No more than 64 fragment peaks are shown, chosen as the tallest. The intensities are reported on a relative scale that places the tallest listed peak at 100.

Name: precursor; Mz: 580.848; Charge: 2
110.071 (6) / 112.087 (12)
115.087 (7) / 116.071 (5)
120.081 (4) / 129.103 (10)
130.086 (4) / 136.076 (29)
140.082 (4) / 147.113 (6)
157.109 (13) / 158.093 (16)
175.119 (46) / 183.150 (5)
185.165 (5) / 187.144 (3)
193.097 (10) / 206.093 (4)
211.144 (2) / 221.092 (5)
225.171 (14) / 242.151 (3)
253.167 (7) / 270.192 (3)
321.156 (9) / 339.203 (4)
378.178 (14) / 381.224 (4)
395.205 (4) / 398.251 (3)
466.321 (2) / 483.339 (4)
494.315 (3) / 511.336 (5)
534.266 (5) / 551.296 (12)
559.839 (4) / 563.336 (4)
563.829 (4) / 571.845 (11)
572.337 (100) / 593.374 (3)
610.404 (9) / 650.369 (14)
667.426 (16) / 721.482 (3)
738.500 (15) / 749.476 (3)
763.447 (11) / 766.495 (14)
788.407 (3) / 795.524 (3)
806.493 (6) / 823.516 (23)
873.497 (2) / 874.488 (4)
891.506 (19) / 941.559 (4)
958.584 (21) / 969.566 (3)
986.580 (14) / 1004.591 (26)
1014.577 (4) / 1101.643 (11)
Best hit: RLQLVGVGYR
Certainty: confident
Other possibilities: nothing close
Chemical formula: C52H89N17O13 | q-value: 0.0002
Annotated peaks: 175.119 (y1+), 395.205 (y3+), 551.296 (y5+), 650.369 (y6+), 763.447 (y7+), 891.506 (y8+), 1004.591 (y9+), 270.192 (b2+), 398.251 (b3+), 511.336 (b4+), 610.404 (b5+), 667.426 (b6+), 766.495 (b7+), 823.516 (b8+), 986.580 (b9+), 157.109 (y1-H2O+), 158.093 (y1-NH3+), 321.156 (y2-NH3+), 378.178 (y3-NH3+), 534.266 (y5-NH3+), 253.167 (b2-NH3+), 381.224 (b3-NH3+), 593.374 (b5-NH3+), 806.493 (b8-NH3+), 483.339 (a4+), 738.500 (a7+), 795.524 (a8+), 958.584 (a9+), 571.845 (p-H2O++), 572.337 (p-NH3++), 193.097 (int. GY-CO), 221.092 (int. GY), 242.151 (int. LQ), 112.087 (immonium R-NH3), 136.076 (immonium Y)

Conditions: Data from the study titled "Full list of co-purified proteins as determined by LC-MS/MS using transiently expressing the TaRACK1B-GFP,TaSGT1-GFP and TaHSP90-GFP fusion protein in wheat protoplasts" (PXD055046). This one is from Triticum aestivum. Experimental condition: material: protoplasts; genotype: transient expression of TaSGT1-GFP; treatment: bait TaSGT1-GFP; time: 16 h after transfection; extract: immunoprecipitation eluate. The digestion used trypsin. The peptide ions were fragmented by HCD.